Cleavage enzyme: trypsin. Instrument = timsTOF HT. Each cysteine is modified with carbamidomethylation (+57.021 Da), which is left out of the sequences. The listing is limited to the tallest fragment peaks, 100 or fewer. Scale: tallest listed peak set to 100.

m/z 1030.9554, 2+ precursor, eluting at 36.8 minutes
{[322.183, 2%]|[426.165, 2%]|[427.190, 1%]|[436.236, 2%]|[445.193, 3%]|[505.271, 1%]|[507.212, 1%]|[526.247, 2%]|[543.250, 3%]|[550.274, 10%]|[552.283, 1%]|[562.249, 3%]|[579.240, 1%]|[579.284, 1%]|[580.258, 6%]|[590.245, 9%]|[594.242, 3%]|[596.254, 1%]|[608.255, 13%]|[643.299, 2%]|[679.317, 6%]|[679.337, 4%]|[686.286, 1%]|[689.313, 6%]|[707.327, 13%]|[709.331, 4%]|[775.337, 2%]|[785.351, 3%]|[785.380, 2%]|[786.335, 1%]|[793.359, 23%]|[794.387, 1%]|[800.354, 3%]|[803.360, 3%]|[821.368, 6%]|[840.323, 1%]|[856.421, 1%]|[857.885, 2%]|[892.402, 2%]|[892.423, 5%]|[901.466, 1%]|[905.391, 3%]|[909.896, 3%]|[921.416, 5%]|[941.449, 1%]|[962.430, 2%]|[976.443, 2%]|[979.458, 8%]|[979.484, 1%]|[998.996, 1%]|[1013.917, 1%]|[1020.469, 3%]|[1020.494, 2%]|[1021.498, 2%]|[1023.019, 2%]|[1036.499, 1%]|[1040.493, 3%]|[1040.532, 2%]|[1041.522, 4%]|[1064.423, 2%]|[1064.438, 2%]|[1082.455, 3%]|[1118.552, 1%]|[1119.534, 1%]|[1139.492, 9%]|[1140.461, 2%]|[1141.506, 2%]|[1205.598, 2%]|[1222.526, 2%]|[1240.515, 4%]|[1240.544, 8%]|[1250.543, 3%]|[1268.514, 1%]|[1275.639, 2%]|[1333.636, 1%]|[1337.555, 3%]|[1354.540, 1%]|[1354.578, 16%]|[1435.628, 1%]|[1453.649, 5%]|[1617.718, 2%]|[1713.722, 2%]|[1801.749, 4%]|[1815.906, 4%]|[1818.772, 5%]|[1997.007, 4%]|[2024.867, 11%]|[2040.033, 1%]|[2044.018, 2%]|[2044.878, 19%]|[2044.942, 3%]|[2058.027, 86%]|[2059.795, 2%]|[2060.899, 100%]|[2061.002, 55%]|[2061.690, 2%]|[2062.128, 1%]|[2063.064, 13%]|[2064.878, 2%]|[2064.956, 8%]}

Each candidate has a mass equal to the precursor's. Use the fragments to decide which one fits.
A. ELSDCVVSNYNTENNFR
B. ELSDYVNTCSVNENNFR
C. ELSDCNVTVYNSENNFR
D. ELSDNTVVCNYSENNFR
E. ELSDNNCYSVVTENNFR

Candidate B: ELSDYVNTCSVNENNFR. Matched b and y ions per candidate: 8 for A, 18 for B, 7 for C, 7 for D and 7 for E.

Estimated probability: 0.99
Ions assigned:
m/z 322.183: y2
m/z 436.236: y3
m/z 550.274: y4
m/z 679.317: y5
m/z 793.359: y6
m/z 892.423: y7
m/z 979.458: y8
m/z 1139.492: y9
m/z 1240.544: y10
m/z 1354.578: y11
m/z 1453.649: y12
m/z 1818.772: y15
m/z 909.896: y15 2+
m/z 445.193: b4
m/z 608.255: b5
m/z 707.327: b6
m/z 821.368: b7
m/z 1082.455: b9
m/z 962.430: y8-NH3
m/z 1222.526: y10-H2O
m/z 1337.555: y11-NH3
m/z 1435.628: y12-H2O
m/z 800.354: y13-NH3 2+
m/z 1713.722: y14-H2O
m/z 1801.749: y15-NH3
m/z 590.245: b5-H2O
m/z 689.313: b6-H2O
m/z 803.360: b7-H2O
m/z 905.391: b8-NH3
m/z 1064.438: b9-H2O
m/z 1250.543: b11-H2O
m/z 580.258: a5
m/z 2060.899: precursor